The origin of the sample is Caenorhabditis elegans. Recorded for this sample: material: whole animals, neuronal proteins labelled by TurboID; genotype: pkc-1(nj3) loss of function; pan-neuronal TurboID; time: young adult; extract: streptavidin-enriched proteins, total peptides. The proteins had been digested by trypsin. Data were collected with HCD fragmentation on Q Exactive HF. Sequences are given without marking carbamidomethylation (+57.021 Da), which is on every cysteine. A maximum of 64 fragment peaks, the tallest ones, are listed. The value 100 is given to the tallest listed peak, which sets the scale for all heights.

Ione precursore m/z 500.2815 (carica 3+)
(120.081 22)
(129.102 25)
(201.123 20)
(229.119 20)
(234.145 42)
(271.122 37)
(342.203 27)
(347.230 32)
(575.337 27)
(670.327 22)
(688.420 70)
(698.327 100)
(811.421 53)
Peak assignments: y2 +SK at 234.145, y3 +I at 347.230, y5 +DI at 575.337, y6 +L at 688.420, b6 at 698.327, b7 +L at 811.421, y1-H2O at 129.102, b2-NH3 at 271.122, internal-IS at 201.123, internal-LD at 229.119, internal-LLD at 342.203
Shortlist:
  MRPPSELLDIISK (prob. 90%)
Mods: none | Calculated mass: 1497.8225 Da | Backbone bonds with an ion: 5 of 12 | Protein's organism: Caenorhabditis elegans | Observed mass: 1497.823 Da